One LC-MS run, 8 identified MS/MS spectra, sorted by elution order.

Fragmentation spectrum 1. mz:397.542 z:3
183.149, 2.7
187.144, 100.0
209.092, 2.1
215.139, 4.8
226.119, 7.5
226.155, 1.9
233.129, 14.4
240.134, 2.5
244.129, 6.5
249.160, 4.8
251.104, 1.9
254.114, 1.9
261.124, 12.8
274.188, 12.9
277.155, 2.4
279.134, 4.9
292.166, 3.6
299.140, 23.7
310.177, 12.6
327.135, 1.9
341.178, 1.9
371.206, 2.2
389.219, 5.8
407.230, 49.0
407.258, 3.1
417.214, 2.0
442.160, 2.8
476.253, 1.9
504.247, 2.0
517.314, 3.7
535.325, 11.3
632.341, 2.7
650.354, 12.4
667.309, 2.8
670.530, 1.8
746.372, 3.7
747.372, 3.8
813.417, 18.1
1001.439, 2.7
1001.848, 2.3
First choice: TIYYDKPYK [99%]
Organism: Chlorobaculum tepidum
Fragment matches:
187.14: a(2)
215.14: b(2)
226.16: KP internal
233.13: PY-28 internal
244.13: DK internal
249.16: IY-28 internal
261.12: PY internal
277.16: IY internal
292.17: y(2)-18
299.14: YY-28 internal
310.18: y(2)
327.14: YY internal
389.22: y(3)-18
407.23: y(3)
442.16: YYD internal
504.25: YDKP internal
517.31: y(4)-18
535.33: y(4)
632.34: y(5)-18
650.35: y(5)
813.42: y(6)

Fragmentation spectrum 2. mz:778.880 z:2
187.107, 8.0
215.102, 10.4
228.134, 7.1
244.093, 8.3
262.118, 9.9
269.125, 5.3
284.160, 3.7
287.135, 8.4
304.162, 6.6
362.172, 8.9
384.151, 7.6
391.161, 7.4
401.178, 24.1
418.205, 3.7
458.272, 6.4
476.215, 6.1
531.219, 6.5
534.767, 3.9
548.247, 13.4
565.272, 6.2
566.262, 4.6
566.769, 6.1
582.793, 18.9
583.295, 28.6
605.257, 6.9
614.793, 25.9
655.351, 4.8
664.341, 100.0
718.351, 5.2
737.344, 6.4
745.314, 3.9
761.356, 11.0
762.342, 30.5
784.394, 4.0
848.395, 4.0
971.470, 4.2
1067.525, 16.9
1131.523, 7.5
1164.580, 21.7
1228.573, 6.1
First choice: GIGTPPWENM[Oxidation]PVSR [90%]
Organism: Chlorobaculum tepidum
Fragment matches:
228.13: b(3)
458.27: y(4)
566.26: y(9)^2
582.79: y(10)-64^2
614.79: y(10)^2
655.35: y(6)-64
784.39: y(7)-64
848.40: y(7)
1067.53: y(9)-64
1131.52: y(9)
1164.58: y(10)-64
1228.57: y(10)

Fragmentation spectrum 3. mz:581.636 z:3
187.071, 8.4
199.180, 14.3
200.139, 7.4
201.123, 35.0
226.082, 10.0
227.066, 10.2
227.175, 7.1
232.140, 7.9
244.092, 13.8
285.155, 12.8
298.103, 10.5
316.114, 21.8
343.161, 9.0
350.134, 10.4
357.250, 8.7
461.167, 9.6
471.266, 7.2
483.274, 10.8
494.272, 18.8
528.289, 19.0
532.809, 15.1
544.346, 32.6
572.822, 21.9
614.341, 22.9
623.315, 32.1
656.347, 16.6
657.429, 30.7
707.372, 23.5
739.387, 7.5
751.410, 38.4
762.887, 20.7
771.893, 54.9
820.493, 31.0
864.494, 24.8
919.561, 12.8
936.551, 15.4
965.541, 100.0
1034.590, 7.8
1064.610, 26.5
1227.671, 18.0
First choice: TVEGEYVTLKEYVGR [99%]
Organism: Chlorobaculum tepidum
Fragment matches:
187.07: EG internal
201.12: b(2)
232.14: y(2)
298.10: EGE-18 internal
316.11: EGE internal
350.13: GEY internal
483.27: y(8)^2
494.27: y(4)
532.81: y(9)^2
614.34: y(10)^2
623.32: y(5)
707.37: y(12)^2
751.41: y(6)
762.89: y(13)-18^2
771.89: y(13)^2
864.49: y(7)
965.54: y(8)
1064.61: y(9)
1227.67: y(10)

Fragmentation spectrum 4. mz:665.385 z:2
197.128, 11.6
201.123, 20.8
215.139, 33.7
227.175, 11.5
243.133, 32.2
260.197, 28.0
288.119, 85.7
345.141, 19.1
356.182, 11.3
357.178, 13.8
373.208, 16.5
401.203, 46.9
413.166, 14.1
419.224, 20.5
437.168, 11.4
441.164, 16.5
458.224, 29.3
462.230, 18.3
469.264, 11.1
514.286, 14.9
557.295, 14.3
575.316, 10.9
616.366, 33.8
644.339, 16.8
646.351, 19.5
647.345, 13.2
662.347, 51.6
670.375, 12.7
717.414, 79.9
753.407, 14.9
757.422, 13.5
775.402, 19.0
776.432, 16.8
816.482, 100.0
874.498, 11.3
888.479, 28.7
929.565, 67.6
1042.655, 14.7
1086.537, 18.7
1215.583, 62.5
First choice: SAELLVTGGEIIK [99%]
Organism: Chlorobaculum tepidum
Fragment matches:
201.12: VT internal
215.14: EL-28 internal
227.18: LL internal
243.13: EL internal
260.20: y(2)
288.12: b(3)
345.14: TGGE internal
357.18: GGEI internal
373.21: a(4)
401.20: b(4)
514.29: b(5)
616.37: y(6)
717.41: y(7)
753.41: b(8)-18
816.48: y(8)
929.57: y(9)
1042.66: y(10)

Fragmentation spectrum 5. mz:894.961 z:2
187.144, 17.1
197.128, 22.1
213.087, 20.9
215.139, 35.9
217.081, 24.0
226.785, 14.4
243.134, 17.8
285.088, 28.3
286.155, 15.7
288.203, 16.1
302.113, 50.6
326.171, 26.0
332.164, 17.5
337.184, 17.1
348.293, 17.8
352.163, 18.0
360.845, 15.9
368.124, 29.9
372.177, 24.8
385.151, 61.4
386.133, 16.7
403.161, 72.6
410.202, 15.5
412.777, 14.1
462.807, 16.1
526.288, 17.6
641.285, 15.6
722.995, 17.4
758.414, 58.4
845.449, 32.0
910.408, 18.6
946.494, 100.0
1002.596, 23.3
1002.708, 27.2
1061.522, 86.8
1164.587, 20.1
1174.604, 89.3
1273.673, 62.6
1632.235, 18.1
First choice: WDTIVLDTSPTGNTLR [99%]
Organism: Chlorobaculum tepidum
Fragment matches:
187.14: TI-28 internal
197.13: TI-18 internal
215.14: TI internal
217.08: DT internal
288.20: y(2)
302.11: b(2)
385.15: b(3)-18
403.16: b(3)
758.41: y(7)
845.45: y(8)
946.49: y(9)
1061.52: y(10)
1174.60: y(11)
1273.67: y(12)

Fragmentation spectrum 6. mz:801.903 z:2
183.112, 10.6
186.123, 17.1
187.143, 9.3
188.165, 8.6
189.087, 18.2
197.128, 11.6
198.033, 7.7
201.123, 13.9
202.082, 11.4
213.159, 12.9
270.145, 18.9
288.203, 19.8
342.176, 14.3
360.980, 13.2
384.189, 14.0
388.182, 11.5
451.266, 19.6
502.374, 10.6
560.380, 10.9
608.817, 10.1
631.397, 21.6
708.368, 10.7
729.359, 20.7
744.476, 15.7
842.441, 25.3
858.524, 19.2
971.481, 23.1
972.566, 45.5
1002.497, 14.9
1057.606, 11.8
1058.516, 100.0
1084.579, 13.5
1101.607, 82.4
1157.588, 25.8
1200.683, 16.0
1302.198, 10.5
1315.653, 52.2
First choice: STVGTVSEIYDYLR [99%]
Organism: Chlorobaculum tepidum
Fragment matches:
189.09: b(2)
270.15: b(3)-18
288.20: y(2)
451.27: y(3)
729.36: y(5)
842.44: y(6)
971.48: y(7)
1058.52: y(8)
1157.59: y(9)
1315.65: y(11)
Apparently also in the isolation window: LSSNVENNLMLVIR [z=2] - b(2) 201.12, y(5) 631.40, y(6) 744.48, y(7) 858.52, y(8) 972.57, y(9) 1101.61, y(10) 1200.68

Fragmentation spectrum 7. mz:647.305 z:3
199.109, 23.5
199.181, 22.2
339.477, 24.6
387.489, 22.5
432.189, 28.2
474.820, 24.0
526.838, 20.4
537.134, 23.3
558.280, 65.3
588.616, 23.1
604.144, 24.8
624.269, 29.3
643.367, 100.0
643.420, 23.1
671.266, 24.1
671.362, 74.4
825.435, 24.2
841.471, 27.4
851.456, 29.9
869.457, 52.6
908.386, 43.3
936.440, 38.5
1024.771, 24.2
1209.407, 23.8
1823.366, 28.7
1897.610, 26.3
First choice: SRWQLPTYSEM[Oxidation]LFEH [90%]
Organism: Chlorobaculum tepidum
Fragment matches:
432.19: y(3)
558.28: b(4)
643.37: a(5)
671.36: b(5)
841.47: a(7)
851.46: b(7)-18
869.46: b(7)
908.39: y(7)

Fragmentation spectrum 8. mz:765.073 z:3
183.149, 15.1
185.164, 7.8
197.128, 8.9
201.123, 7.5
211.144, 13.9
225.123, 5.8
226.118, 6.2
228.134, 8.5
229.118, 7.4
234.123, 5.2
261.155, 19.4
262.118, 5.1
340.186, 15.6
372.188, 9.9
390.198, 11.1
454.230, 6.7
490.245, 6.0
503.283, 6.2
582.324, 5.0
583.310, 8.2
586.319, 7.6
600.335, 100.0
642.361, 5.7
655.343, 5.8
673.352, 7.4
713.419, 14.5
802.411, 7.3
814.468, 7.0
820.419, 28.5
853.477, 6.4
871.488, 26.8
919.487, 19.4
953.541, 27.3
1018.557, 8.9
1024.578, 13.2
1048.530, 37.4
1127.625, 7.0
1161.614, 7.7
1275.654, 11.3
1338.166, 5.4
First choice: KADGTLSFVELNFGTIPLENK [99%]
Organism: Chlorobaculum tepidum
Fragment matches:
183.15: IP-28 internal
201.12: LS internal
211.14: IP internal
228.13: LN internal
229.12: VE internal
234.12: NF-28 internal
261.16: y(2)
262.12: NF internal
340.19: PLE internal
372.19: b(4)
390.20: y(3)
454.23: PLEN internal
503.28: y(4)
582.32: y(5)-18
583.31: y(5)-17
586.32: b(6)
600.34: y(5)
655.34: b(7)-18
673.35: b(7)
713.42: y(6)
802.41: b(8)-18
814.47: y(7)
820.42: b(8)
853.48: y(8)-18
871.49: y(8)
919.49: b(9)
1018.56: y(9)
1048.53: b(10)
1161.61: b(11)
1275.65: b(12)

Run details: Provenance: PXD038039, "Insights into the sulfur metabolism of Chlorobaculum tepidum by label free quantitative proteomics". Species of origin: Chlorobaculum tepidum TLS. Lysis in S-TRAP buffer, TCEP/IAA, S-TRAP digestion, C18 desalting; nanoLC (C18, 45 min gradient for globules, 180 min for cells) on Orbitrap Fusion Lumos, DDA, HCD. Conditions of this sample: material: whole cell lysate; time: 40 hours post incubation. The enzyme used for digestion was trypsin. Fragmentation by HCD.